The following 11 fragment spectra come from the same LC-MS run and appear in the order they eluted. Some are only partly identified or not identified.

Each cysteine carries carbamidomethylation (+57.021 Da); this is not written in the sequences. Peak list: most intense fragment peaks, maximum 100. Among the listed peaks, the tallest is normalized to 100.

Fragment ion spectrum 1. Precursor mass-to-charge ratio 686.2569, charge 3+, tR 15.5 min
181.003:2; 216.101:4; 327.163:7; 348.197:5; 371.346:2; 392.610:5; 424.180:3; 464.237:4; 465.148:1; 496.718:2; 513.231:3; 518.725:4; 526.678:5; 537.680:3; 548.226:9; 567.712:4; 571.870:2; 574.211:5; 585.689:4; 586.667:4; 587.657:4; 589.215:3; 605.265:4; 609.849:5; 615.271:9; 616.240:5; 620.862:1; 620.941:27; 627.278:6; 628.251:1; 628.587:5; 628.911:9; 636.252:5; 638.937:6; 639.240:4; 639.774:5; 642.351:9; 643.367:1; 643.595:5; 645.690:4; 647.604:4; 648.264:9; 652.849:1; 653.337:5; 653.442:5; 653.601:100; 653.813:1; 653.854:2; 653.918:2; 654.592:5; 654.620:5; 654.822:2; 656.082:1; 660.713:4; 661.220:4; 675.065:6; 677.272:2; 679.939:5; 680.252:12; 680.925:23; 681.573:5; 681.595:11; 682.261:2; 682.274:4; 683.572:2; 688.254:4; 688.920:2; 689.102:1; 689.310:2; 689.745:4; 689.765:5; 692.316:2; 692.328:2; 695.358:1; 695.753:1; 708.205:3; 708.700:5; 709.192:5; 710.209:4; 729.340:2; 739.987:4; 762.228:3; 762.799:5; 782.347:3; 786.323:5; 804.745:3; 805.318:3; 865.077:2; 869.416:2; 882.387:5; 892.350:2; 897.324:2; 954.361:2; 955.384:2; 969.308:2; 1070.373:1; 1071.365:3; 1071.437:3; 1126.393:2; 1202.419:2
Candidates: none found
Measured neutral mass: 2055.749 Da

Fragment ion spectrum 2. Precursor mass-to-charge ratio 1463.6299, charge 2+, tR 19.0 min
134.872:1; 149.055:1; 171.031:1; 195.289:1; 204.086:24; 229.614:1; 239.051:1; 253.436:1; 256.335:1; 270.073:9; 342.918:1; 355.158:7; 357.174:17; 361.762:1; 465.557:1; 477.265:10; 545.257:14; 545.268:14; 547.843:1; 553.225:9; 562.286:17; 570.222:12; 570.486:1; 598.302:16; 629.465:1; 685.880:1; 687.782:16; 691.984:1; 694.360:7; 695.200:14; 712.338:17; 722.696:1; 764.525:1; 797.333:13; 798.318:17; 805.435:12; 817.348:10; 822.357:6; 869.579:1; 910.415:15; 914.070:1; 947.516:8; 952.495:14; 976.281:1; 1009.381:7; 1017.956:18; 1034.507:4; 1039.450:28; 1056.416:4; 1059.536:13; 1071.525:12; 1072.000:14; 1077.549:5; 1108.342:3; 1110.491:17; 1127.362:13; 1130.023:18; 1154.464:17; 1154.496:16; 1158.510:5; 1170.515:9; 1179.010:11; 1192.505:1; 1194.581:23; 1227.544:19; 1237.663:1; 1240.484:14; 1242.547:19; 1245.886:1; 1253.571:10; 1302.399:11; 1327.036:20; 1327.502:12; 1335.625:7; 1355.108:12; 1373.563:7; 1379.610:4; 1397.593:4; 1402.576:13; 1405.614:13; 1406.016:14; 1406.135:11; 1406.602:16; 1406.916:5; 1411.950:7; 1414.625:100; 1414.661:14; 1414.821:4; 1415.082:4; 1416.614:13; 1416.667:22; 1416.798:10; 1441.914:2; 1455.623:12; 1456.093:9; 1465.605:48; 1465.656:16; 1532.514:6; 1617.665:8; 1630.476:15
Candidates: not identified
Measured neutral mass: 2925.245 Da

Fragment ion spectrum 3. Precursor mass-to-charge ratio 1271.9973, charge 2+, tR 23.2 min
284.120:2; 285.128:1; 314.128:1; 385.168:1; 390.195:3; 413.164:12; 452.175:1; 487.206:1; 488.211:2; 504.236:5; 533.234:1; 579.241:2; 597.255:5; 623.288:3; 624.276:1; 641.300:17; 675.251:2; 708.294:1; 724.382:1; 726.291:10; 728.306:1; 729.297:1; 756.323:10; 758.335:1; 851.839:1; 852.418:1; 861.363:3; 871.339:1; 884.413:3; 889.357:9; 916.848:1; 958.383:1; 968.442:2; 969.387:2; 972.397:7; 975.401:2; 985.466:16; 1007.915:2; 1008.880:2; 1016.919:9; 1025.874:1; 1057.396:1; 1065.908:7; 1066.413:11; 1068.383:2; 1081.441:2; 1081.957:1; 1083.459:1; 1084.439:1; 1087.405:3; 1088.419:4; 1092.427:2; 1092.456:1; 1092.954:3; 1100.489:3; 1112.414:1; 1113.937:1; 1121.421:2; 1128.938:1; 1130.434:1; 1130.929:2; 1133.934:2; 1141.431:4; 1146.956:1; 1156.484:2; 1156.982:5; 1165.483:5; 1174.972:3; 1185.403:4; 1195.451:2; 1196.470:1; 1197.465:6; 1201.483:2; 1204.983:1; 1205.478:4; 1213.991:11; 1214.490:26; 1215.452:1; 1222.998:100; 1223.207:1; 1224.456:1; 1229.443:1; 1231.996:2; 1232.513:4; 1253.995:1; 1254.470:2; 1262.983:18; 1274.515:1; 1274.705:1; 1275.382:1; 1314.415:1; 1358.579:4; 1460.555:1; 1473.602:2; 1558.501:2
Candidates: unassigned
Measured neutral mass: 2541.980 Da

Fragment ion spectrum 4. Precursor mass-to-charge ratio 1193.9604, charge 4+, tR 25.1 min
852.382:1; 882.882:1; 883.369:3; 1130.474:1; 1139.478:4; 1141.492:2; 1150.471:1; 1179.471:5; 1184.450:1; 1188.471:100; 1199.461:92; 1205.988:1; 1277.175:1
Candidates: unassigned
Measured neutral mass: 4771.812 Da

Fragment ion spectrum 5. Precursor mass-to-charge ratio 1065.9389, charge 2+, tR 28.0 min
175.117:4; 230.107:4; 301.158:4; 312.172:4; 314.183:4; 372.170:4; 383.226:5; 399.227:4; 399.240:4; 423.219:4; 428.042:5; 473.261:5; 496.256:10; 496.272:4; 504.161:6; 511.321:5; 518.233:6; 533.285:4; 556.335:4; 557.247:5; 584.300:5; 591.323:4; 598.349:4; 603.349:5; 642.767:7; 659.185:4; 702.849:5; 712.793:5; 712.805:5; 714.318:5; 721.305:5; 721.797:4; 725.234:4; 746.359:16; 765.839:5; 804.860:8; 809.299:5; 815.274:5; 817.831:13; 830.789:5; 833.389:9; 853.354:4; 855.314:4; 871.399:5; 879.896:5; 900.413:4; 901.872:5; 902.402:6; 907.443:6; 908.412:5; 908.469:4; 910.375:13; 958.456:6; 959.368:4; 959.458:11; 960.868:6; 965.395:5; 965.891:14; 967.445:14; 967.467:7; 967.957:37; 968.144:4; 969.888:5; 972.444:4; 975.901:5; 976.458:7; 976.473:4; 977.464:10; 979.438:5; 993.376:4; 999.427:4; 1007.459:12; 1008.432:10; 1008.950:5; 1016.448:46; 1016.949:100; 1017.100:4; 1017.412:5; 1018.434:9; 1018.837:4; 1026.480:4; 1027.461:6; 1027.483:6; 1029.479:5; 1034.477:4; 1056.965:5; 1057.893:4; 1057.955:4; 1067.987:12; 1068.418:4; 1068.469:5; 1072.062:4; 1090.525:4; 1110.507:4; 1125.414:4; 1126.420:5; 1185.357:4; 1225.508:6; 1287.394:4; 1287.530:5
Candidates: no peptide assigned
Measured neutral mass: 2129.863 Da

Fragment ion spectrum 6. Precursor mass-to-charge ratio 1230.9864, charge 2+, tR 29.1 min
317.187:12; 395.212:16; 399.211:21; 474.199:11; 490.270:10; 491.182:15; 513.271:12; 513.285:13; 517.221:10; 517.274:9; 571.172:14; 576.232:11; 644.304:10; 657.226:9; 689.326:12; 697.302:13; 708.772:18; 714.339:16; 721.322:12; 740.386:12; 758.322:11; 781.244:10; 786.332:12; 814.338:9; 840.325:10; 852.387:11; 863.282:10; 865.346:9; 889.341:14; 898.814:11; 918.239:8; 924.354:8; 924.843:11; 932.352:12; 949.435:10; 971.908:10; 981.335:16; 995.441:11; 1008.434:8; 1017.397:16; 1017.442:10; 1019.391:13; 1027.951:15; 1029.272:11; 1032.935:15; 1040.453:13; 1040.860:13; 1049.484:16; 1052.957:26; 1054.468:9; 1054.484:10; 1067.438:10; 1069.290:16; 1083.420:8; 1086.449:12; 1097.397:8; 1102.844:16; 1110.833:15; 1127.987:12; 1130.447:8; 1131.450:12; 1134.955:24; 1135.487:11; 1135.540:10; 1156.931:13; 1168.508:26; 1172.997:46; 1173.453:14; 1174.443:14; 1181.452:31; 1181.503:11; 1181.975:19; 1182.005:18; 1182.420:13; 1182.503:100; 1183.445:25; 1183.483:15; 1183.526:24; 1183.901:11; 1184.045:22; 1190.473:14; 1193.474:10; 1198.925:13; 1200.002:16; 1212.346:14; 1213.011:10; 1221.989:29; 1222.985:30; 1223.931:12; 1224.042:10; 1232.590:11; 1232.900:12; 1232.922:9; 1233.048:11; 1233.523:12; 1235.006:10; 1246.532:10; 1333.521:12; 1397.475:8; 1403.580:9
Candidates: none found
Measured neutral mass: 2459.958 Da

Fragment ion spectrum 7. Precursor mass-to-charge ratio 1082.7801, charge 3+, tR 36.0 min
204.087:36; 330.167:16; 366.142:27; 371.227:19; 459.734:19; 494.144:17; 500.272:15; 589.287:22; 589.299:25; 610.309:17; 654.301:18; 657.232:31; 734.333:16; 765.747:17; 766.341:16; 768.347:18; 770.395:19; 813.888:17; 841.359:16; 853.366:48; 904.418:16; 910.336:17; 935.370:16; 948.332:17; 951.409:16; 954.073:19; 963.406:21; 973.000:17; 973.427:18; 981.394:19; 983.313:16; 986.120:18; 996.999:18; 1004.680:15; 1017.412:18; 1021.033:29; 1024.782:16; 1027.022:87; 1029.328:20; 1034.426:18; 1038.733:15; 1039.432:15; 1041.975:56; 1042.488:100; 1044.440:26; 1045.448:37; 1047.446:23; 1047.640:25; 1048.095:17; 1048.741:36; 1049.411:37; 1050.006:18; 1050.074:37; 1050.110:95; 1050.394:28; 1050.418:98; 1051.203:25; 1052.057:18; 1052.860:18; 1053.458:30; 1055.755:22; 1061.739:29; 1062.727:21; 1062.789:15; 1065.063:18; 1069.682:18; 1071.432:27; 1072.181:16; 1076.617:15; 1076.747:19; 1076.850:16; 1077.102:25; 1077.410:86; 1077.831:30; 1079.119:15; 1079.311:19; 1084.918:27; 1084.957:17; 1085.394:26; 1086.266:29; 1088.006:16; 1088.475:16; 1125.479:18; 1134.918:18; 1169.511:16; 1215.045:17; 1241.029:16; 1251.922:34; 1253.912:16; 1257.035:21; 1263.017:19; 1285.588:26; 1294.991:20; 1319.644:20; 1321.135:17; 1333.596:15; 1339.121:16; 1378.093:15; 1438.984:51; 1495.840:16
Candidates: unknown
Measured neutral mass: 3245.318 Da

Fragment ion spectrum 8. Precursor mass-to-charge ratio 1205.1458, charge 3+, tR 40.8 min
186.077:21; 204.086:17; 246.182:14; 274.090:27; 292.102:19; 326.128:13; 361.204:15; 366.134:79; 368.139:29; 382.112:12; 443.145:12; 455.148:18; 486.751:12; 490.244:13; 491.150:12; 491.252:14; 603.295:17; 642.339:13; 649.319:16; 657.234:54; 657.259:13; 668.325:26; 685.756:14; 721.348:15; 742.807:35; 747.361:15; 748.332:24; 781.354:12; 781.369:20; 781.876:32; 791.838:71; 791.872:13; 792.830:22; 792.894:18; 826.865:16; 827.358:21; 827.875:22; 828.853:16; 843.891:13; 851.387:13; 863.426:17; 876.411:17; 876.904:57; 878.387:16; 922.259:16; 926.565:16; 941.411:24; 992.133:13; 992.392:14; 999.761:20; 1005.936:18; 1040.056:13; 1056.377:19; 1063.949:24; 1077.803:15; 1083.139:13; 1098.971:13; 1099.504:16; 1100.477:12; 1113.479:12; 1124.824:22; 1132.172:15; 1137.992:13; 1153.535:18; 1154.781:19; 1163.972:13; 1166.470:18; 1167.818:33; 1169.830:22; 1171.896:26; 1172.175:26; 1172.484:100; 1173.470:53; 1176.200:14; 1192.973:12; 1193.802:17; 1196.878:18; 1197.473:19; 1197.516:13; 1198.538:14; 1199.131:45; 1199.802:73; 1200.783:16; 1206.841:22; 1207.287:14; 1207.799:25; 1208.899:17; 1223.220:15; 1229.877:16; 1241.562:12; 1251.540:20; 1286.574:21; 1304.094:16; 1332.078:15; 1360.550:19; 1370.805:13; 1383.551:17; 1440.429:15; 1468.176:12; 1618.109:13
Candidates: unidentified
Measured neutral mass: 3612.416 Da

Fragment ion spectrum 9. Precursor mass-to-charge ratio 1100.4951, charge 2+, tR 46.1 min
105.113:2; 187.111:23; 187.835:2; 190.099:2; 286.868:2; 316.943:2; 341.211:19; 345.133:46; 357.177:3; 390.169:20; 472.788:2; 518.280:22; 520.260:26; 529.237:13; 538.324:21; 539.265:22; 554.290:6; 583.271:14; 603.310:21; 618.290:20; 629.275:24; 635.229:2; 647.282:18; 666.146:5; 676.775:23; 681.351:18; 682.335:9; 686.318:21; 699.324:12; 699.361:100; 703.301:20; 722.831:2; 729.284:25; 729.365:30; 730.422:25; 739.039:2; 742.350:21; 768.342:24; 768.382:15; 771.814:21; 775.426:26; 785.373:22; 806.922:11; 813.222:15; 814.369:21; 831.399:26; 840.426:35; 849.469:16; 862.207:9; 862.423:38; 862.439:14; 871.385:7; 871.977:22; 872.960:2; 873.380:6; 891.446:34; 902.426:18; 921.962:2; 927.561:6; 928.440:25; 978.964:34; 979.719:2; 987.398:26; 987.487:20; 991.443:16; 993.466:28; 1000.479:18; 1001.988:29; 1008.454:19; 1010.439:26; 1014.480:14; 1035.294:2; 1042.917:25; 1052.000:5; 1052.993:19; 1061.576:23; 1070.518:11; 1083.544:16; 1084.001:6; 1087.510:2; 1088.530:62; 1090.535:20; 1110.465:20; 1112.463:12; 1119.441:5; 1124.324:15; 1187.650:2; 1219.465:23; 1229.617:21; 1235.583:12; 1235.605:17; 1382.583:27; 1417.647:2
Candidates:
- T[Phospho]VSVPSEGQFPEYPPEGATK (30%)
- TVS[Phospho]VPSEGQFPEYPPEGATK (15%)
- TVSVPS[Phospho]EGQFPEYPPEGATK (5%)
- something else (50%)
The peaks do not settle the modification site.
Measured neutral mass: 2198.976 Da
Identified fragments (first sequence): 618.29 y11++, 681.35 y7-H2O, 682.34 y12++, 699.36 y7, 862.42 y8, 1014.48 b10-H3PO4, 1070.52 y10-H2O, 1088.53 y10, 1112.46 b10, 1235.61 y11

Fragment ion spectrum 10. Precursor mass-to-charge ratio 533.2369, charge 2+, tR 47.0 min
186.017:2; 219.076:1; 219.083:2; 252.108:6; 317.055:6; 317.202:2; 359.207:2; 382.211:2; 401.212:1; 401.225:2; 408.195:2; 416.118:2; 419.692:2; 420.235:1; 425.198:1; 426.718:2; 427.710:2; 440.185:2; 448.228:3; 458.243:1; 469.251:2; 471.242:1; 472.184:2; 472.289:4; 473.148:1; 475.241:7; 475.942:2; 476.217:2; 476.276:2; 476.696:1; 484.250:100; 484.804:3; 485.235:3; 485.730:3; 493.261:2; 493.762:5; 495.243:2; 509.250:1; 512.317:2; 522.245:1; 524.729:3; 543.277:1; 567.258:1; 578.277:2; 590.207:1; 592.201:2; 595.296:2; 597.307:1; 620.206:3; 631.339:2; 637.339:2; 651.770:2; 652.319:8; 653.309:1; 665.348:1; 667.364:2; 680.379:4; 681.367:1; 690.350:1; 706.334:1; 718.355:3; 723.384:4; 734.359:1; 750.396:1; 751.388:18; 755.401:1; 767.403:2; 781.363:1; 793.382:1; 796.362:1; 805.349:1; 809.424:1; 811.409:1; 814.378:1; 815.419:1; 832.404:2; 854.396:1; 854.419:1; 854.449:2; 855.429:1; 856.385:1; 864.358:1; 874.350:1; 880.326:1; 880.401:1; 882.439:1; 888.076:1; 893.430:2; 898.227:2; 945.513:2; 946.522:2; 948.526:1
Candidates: not identified
Measured neutral mass: 1064.459 Da

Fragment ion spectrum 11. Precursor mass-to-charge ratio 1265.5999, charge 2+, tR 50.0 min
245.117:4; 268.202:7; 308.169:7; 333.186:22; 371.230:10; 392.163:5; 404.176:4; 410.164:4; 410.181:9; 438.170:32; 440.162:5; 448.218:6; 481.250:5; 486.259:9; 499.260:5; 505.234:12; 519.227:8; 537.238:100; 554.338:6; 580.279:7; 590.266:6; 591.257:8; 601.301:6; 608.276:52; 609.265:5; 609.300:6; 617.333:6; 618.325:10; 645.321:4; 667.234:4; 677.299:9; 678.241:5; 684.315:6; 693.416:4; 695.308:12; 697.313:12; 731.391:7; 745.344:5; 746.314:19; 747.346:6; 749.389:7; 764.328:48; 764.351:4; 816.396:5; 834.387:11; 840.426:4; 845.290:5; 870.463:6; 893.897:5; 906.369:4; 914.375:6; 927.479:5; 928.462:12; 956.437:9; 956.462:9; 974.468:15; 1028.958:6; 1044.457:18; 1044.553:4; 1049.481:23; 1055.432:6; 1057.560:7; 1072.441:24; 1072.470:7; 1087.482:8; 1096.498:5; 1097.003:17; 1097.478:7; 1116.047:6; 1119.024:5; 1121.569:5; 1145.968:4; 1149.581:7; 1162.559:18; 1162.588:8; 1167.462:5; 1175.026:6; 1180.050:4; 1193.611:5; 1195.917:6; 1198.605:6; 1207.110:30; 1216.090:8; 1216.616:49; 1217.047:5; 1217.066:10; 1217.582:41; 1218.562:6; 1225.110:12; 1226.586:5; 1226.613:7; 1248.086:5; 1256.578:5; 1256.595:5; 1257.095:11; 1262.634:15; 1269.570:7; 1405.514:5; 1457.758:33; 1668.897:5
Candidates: no confident match
Measured neutral mass: 2529.185 Da

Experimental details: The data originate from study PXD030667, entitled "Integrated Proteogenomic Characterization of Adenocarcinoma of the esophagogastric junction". Sample source (organism): Homo sapiens. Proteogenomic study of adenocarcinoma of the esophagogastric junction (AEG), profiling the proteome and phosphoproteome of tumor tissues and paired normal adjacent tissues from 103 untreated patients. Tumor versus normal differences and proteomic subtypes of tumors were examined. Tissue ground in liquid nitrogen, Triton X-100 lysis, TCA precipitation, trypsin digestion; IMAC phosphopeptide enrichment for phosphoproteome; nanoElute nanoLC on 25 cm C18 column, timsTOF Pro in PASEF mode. Digested with trypsin.